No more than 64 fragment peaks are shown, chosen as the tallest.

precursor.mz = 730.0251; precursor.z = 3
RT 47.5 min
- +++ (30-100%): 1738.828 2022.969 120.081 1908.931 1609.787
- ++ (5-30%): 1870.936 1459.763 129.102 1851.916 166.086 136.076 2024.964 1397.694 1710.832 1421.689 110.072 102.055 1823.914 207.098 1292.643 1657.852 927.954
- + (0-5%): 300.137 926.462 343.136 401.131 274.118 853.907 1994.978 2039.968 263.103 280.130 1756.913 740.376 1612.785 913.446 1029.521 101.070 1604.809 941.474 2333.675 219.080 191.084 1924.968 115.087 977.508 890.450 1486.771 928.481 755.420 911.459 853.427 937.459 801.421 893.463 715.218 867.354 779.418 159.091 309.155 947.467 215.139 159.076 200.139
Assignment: MSVPQYRPRPANPDEIGNF (strong)
Elemental formula: C96H146N28O29S
Theoretical neutral mass: 2187.0531 Da
Precursor error: +0.2 ppm
Explained intensity: 72%
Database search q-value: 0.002
Protein: Cadherin-1 (Cdh1, P09803)
Protein positions: 794-812
Species: Mus musculus
Explained peaks: 101.070 immonium Q, 102.055 immonium E, 120.081 immonium F, 136.076 immonium Y, 166.086 y1, 191.084 a2, 219.080 b2, 263.103 y2-NH3, 280.130 y2, 300.137 b3-H2O, 926.462 b16++, 941.474 b8-H2O, 1397.694 b12, 1609.787 b14, 1710.832 a15, 1738.828 b15, 1823.914 a16, 1851.916 b16, 1870.936 y16, 1908.931 b17, 1994.978 a18, 2022.969 b18

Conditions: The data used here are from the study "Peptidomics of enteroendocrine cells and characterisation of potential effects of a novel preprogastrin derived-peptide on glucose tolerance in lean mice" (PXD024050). Sample: Mus musculus. Keep in mind that nobody digested this sample with a protease before measuring it. Recorded on Q Exactive.